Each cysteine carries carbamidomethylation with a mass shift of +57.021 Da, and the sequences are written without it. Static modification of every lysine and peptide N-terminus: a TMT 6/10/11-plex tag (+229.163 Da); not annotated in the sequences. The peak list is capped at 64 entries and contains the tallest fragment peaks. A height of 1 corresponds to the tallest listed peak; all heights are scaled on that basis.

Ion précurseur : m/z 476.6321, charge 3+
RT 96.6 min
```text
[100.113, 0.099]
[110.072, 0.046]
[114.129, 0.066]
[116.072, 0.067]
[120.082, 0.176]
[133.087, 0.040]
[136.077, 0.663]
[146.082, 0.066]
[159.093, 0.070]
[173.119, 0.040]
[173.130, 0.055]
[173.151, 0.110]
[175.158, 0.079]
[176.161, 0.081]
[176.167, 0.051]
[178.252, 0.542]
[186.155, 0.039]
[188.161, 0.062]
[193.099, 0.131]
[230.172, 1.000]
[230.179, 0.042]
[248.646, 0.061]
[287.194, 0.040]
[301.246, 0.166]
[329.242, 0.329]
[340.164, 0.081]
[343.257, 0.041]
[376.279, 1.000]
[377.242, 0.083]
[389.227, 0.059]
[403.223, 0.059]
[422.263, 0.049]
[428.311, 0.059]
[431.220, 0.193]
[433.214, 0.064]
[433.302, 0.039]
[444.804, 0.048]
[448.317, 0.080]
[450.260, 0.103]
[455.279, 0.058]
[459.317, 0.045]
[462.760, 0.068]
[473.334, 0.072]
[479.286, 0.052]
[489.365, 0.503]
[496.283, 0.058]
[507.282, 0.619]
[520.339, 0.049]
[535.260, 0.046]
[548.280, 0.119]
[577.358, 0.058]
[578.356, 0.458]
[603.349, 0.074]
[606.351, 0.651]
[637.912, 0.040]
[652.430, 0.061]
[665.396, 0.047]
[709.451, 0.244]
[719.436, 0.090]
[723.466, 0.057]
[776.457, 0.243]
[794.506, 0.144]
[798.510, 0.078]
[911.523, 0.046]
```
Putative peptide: GYGVIGYLK, probability 0.99
Monoisotopic mass: 1426.8590 Da
Mass error: +10.8 ppm
Share of listed intensity explained: 57%
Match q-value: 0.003
Protein match: GTP cyclohydrolase 1 type 2 homolog (Dhaf_4214, B8FTX9)
Protein's organism: Desulfitobacterium hafniense
Order taken from the database: none
Matched peaks: {"cleaved tag": 230.172, "y1": 376.279, "Y immonium": 136.077, "b4": 606.351, "b3": 507.282, "y2": 489.365, "a4": 578.356, "y4": 709.451, "b6": 776.457, "b2": 450.260, "b5": 719.436, "y3": 652.430, "a3": 479.286, "a2": 422.263, "b1": 287.194}

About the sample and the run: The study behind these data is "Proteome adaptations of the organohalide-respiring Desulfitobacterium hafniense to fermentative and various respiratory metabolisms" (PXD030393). Species sampled: Desulfitobacterium hafniense DCB-2. The protease used was trypsin. Instrument: Orbitrap Fusion Lumos (fragmentation by HCD).